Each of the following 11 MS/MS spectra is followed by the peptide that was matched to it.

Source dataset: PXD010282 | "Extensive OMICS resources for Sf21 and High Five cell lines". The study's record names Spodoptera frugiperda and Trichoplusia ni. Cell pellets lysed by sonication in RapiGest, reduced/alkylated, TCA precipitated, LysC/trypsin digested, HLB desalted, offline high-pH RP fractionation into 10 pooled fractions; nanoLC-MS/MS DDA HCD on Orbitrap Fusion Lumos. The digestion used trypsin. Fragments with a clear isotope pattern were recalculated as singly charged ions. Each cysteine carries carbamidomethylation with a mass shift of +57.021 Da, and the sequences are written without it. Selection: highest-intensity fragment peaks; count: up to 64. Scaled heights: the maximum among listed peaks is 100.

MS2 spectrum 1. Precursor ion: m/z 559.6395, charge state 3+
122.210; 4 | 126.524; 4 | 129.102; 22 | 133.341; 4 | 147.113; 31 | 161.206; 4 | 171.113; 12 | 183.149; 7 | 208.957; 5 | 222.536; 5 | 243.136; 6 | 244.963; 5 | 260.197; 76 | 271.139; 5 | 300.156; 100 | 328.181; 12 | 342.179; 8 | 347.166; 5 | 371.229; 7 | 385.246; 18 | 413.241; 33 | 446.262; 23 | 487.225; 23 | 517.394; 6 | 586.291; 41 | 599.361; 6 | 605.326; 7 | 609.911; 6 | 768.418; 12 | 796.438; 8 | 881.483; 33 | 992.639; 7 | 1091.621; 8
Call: SRDQVPILYDMLVK - 0.90
Calculated mass: 1675.8967 Da
Precursor error: -0.0 ppm
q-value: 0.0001
Order not shown by the fragments: S1-Q4, L8-Y9, D10-V13
Fragment matches: 129.10: y1-H2O | 147.11: y1 | 342.18: b6^2 | 446.26: b8-H2O^2 | 487.23: b4 | 586.29: b5 | 605.33: y5 | 796.44: b7 | 881.48: y7 | 1091.62: y9

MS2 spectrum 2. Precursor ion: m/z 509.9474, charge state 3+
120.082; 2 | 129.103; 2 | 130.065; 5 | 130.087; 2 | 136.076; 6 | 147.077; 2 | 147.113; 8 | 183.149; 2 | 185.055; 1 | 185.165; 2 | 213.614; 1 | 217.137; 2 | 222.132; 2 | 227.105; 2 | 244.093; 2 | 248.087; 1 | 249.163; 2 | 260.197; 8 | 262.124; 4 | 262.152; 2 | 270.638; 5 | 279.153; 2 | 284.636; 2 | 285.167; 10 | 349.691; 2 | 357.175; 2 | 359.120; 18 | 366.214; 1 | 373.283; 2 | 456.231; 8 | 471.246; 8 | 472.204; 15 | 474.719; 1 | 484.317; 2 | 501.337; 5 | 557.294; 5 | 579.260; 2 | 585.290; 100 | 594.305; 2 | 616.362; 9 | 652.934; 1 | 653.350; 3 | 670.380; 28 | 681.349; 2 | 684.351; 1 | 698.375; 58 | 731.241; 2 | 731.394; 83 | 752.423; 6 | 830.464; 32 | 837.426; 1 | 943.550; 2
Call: RQWNLVDDQLLK - 0.99
Calculated mass: 1526.8205 Da
Precursor error: -0.1 ppm
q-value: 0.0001
Order not shown by the fragments: R1-Q2
Fragment matches: 129.10: y1-H2O | 130.09: y1-NH3 | 147.11: y1 | 244.09: int DQ | 260.20: y2 | 284.64: b4-NH3^2 | 285.17: b2 | 349.69: b5^2 | 357.18: int DQL | 359.12: int DDQ | 373.28: y3 | 471.25: b3 | 472.20: int DDQL | 484.32: y4-NH3 | 501.34: y4 | 557.29: a4 | 585.29: b4 | 616.36: y5 | 670.38: a5 | 681.35: b5-NH3 | 698.38: b5 | 731.39: y6 | 830.46: y7 | 943.55: y8

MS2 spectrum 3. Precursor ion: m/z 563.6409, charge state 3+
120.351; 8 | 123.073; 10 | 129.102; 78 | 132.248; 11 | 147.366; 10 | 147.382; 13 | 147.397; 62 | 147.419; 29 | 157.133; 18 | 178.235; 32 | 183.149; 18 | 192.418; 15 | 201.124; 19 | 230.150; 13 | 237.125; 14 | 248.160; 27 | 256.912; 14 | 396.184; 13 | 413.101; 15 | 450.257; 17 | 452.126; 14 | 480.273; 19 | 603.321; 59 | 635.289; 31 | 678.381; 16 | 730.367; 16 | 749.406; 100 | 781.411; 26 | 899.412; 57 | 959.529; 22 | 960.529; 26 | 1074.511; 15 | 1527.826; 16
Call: KNEETKPIAVETTTK - 0.90
Calculated mass: 1687.8992 Da
Precursor error: +1.0 ppm
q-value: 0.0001
Order not shown by the fragments: K1-K6, P7-I8, A9-E11, T14-K15
Fragment matches: 129.10: y1-H2O | 230.15: y2-H2O | 248.16: y2 | 450.26: y4 | 480.27: y9^2 | 730.37: b6 | 749.41: y7 | 959.53: y9 | 960.53: y9 M+1

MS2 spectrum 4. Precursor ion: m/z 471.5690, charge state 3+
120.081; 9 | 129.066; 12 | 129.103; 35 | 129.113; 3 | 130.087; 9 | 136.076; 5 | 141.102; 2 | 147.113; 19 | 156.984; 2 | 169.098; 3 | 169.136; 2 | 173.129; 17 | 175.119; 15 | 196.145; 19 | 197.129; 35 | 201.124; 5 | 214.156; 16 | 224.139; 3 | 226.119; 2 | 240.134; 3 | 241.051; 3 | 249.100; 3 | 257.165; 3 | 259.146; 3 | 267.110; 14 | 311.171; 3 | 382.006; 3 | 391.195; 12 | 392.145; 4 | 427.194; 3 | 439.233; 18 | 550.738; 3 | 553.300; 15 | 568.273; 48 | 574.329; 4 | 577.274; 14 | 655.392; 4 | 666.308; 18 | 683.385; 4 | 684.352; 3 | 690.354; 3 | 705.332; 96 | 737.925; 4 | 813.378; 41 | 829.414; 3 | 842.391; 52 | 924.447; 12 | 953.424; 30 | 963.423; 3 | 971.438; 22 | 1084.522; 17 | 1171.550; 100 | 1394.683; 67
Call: QISLEHHEYTR - 0.99
Calculated mass: 1411.6844 Da
Precursor error: +0.5 ppm
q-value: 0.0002
Order not shown by the fragments: Q1-I2, Y9-T10
Fragment matches: 129.11: immonium R | 136.08: immonium Y | 173.13: int IS-CO | 175.12: y1 | 201.12: int IS | 214.16: a2 | 224.14: b2-H2O | 249.10: int EH-H2O | 267.11: int EH | 311.17: b3-H2O | 439.23: y3 | 553.30: b5-H2O | 568.27: y4 | 577.27: y9-H2O^2 | 690.35: b6-H2O | 705.33: y5 | 842.39: y6 | 953.42: y7-H2O | 971.44: y7 | 1084.52: y8 | 1171.55: y9

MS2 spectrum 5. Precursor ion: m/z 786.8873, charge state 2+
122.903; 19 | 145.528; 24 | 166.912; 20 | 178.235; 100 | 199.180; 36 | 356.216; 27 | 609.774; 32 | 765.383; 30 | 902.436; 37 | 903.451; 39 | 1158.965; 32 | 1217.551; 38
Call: LLEAEDHFEGERK - 0.90
Calculated mass: 1571.7580 Da
Precursor error: +1.3 ppm
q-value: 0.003
Order not shown by the fragments: L1-E3, A4-D6, F8-K13
Fragment matches: 199.18: a2 | 356.22: b3 | 765.38: y6 | 902.44: y7 | 1217.55: y10

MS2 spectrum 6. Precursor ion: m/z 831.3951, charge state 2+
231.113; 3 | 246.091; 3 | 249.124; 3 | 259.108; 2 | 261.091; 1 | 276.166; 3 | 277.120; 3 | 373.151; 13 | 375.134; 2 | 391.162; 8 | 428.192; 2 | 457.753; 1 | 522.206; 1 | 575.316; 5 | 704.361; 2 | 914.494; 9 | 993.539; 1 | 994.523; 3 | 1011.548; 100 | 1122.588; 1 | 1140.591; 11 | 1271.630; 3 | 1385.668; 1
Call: EFNMEPPLEGLETR - 0.99
Calculated mass: 1660.7767 Da
Precursor error: -0.6 ppm
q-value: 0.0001
Order not shown by the fragments: E1-F2, P7-L8, G10-E12, T13-R14
Fragment matches: 246.09: int NM | 249.12: a2 | 259.11: b2-H2O | 261.09: int ME | 276.17: y2 | 277.12: b2 | 373.15: b3-H2O | 375.13: int NME | 391.16: b3 | 457.75: y8^2 | 522.21: b4 | 575.32: y5 | 704.36: y6 | 914.49: y8 | 993.54: y9-H2O | 994.52: y9-NH3 | 1011.55: y9 | 1122.59: y10-H2O | 1140.59: y10 | 1271.63: y11 | 1385.67: y12

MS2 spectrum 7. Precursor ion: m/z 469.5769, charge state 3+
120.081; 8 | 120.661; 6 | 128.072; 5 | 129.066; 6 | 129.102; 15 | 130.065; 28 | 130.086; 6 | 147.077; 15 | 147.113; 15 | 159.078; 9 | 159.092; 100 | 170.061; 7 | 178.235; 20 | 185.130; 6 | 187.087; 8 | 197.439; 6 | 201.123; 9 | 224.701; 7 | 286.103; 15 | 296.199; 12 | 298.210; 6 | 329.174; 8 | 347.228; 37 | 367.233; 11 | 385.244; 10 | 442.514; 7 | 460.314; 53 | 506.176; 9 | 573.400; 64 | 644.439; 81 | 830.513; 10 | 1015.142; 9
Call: SSESDAWALLSLK - 0.99
Calculated mass: 1405.7089 Da
Precursor error: -0.0 ppm
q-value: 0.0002
Order not shown by the fragments: S1-D5, S11-L12
Fragment matches: 129.10: y1-H2O | 130.09: y1-NH3 | 147.08: a2 | 147.11: y1 | 159.09: immonium W | 185.13: int AL | 201.12: int LS | 286.10: b3-H2O | 347.23: y3 | 385.24: int ALLS | 460.31: y4 | 506.18: b5 | 573.40: y5 | 644.44: y6 | 830.51: y7

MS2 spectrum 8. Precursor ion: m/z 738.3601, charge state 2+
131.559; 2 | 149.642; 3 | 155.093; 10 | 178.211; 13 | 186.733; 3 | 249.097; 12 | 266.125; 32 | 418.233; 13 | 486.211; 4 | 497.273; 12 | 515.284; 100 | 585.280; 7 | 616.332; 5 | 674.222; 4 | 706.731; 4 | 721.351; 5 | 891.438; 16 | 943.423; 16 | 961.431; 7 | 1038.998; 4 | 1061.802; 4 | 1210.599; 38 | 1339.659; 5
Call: HQGYVSSTTPPSSK - 0.90
Calculated mass: 1474.7052 Da
Precursor error: +0.3 ppm
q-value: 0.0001
Order not shown by the fragments: H1-Q2, G3-Y4, S6-T8, P11-K14
Fragment matches: 249.10: b2-NH3 | 266.13: b2 | 418.23: y4 | 486.21: b4 | 497.27: y5-H2O | 515.28: y5 | 585.28: b5 | 616.33: y6 | 891.44: y9 | 943.42: b9-H2O | 961.43: b9 | 1210.60: y12

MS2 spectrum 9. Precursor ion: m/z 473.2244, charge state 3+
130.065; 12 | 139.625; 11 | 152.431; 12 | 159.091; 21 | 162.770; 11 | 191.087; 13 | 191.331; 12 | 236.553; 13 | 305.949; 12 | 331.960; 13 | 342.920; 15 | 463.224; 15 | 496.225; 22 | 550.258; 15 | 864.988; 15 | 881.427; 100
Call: RHDSVSWSGSGSR - 0.90
Calculated mass: 1416.6494 Da
Precursor error: +1.4 ppm
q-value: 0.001
Order not shown by the fragments: R1-S4, V5-W7, G9-R13
Fragment matches: 159.09: immonium W | 463.22: y5 | 496.23: b4 | 550.26: y6

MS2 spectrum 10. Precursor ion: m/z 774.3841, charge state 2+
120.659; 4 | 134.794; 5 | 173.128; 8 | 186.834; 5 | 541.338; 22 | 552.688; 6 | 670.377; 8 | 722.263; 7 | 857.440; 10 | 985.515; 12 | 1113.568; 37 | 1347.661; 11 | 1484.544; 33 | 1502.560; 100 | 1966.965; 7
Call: TVSM[+15.9949]GASLDEPPSLK - 0.90
Calculated mass: 1546.7549 Da
Precursor error: -0.8 ppm
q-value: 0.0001
Order not shown by the fragments: T1-V2, S3-M4, G5-A6, S7-D9, P11-K15
Fragment matches: 173.13: a2 | 541.34: y5 | 670.38: y6 | 985.52: y9 | 1113.57: y11 | 1347.66: y13

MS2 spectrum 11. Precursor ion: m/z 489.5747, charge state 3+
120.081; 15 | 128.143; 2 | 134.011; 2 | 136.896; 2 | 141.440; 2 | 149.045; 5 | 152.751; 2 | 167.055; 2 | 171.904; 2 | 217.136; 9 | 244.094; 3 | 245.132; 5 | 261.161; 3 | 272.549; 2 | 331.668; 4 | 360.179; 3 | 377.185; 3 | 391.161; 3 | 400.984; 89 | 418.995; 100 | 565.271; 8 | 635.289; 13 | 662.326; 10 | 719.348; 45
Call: MLENFIGPENFR - 0.90
Calculated mass: 1465.7024 Da
Precursor error: -0.1 ppm
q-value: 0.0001
Order not shown by the fragments: M1-L2, E3-F5, E9-R12
Fragment matches: 120.08: immonium F | 217.14: a2 | 245.13: b2 | 331.67: y5^2 | 360.18: y6^2 | 391.16: int ENF | 565.27: y4 | 635.29: b5 | 662.33: y5 | 719.35: y6